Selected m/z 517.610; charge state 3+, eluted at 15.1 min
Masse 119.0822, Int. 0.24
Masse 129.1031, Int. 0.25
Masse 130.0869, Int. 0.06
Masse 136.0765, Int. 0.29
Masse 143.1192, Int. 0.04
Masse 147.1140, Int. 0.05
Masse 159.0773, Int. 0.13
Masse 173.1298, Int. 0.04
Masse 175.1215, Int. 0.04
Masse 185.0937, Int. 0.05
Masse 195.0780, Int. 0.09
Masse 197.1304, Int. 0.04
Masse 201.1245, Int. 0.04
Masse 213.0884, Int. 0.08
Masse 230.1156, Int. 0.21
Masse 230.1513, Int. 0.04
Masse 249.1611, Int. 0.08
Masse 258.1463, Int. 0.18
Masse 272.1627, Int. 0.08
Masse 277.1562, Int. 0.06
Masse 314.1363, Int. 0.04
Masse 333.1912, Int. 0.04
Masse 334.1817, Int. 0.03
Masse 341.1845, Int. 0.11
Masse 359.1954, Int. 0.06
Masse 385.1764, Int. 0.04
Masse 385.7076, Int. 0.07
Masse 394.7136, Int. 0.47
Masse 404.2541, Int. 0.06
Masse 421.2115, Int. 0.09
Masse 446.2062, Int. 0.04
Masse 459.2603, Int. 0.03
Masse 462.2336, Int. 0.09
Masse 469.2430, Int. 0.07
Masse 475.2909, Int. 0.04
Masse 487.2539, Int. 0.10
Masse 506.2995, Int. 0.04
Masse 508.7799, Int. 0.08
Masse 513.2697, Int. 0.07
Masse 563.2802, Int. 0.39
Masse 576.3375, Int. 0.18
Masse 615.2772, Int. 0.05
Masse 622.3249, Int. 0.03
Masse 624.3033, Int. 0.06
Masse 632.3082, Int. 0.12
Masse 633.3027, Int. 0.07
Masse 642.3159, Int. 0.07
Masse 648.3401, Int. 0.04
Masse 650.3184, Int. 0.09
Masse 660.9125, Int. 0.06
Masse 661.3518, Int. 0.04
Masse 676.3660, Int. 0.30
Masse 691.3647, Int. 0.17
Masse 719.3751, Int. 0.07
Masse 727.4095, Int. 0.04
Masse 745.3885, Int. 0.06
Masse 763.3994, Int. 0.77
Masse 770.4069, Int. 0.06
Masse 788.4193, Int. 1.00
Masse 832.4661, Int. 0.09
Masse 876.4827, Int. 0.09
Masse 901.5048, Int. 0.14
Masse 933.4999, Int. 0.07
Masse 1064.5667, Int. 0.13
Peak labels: 147.11 = y1 +K; 404.25 = y3 +KE; 475.29 = y4 +A; 576.34 = y5 +T; 691.36 = y6 +D; 788.42 = y7 +P; 394.71 = y7++; 901.50 = y8 +L; 1064.57 = y9 +Y; 661.35 = y12++ +SGI; 230.12 = b2 +TQ; 487.25 = b5 +SGI; 650.32 = b6 +Y; 763.40 = b7 +L; 129.10 = y1-H2O; 130.09 = y1-NH3; 258.15 = y2-H2O; 770.41 = y7-H2O; 385.71 = y7-H2O++; 213.09 = b2-NH3; 469.24 = b5-H2O; 632.31 = b6-H2O; 745.39 = b7-H2O; 459.26 = a5; 622.32 = a6; 249.16 = int IY-CO; 277.16 = int IY; 314.14 = int PDT; 385.18 = int PDTA; 421.21 = int SGIY; 513.27 = int PDTAK; 642.32 = int PDTAKE; 136.08 = immonium Y
Peptide matches:
  TQSGIYLPDTAKEK [99%]
Modifications: none | Monoisotopic mass: 1549.7988 Da | Matched intensity: 66% | Cleavages seen: 9 of 13 | Species: Acididesulfobacillus acetoxydans | Precursor neutral mass: 1549.808 Da | Order not fixed by the main ion series: T1-Q2, S3-I5, K12-E13
Likely also present: TGLSLTESAR/2 at m/z 517.78, with 159.08 = b2; 175.12 = y1; 272.16 = b3; 333.19 = y3; 359.20 = b4; 462.23 = y4; 563.28 = y5; 676.37 = y6; 876.48 = y8; 933.50 = y9

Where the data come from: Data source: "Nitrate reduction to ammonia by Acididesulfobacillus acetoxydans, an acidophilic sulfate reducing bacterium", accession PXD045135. Organism: Acididesulfobacillus acetoxydans. Conditions of this sample: strain: DSM 29876; material: cells; medium: anoxic basal medium with glycerol and yeast extract; time: mid-exponential phase; treatment: nitrate as electron acceptor (20 mM nitrate). The protease here was trypsin. Fragmentation was carried out by HCD, with Orbitrap Exploris 480 as the instrument.